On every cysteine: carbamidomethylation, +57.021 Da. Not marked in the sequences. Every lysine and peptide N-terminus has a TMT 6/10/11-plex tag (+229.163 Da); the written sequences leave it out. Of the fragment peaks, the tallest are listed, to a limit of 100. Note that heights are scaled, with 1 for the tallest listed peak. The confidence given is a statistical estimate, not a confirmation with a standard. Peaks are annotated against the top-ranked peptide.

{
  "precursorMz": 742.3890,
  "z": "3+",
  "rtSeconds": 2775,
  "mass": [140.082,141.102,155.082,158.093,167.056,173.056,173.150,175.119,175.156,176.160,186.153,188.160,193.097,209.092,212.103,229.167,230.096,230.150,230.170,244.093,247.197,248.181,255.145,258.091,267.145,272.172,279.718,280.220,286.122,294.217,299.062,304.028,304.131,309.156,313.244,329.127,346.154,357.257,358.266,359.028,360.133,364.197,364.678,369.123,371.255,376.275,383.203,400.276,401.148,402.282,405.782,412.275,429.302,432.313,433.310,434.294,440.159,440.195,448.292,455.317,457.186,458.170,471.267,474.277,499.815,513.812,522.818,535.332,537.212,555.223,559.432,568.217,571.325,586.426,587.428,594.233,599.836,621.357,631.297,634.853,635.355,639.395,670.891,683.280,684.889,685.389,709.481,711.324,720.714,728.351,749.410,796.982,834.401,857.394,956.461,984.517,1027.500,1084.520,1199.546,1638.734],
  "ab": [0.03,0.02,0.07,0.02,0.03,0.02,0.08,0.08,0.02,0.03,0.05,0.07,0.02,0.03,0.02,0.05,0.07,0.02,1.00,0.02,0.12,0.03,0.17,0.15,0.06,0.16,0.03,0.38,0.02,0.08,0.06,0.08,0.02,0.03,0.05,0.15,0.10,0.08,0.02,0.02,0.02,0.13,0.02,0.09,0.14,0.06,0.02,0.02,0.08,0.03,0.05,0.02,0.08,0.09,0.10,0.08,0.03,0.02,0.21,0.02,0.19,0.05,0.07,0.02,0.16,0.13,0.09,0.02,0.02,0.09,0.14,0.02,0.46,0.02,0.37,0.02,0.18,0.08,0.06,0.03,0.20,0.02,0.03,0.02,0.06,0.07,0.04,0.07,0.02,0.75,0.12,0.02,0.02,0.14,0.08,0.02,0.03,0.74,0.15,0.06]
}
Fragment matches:
mz,ion
175.12,y1
272.17,y2
471.27,y4
631.30,y5
728.35,y6
364.68,y6^2
857.39,y7
956.46,y8
1027.50,y9
1084.52,y10
1199.55,y11
1638.73,y16
587.43,b1
294.22,b1^2
371.26,b3^2
448.29,b5^2
513.81,b6^2
571.33,b7^2
599.84,b8^2
635.36,b9^2
684.89,b10^2
749.41,b11^2
158.09,y1-17
255.15,y2-17
383.20,y3-17
711.32,y6-17
559.43,a1
155.08,PG internal
173.06,N[Deamidated]G internal
212.10,GPG internal
230.10,PC-28 internal
244.09,N[Deamidated]GA internal
258.09,PC internal
286.12,PGM internal
309.16,PGPG internal
329.13,PCA internal
360.13,CAQ internal
401.15,PGMN[Deamidated] internal
440.20,PGPGM internal
457.19,PCAQ internal
458.17,EPCA internal
555.22,PGPGMN[Deamidated] internal
230.17,cleaved tag
685.39,b10^2 M+1
Matches:
#1 KPGPGMN[Deamidated]GAVEPCAQPR	0.99
Mods: deamidation on N7 | Calculated mass: 2224.1498 Da | Error: -2.1 ppm | Cleavages seen: 13 of 16 | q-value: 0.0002 | Taxon: Mus musculus | Residues whose order the peaks leave open: P2-G3, P4-G5, A14-Q15

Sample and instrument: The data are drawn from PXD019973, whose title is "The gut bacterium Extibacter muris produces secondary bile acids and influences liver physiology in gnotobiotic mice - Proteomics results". Sample origin: Mus musculus. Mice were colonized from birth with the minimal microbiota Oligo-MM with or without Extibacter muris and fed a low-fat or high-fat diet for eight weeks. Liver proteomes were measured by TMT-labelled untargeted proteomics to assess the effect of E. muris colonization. Recorded for this sample: material: liver. The digest was prepared with trypsin. Mass spectrometer: Q Exactive HF.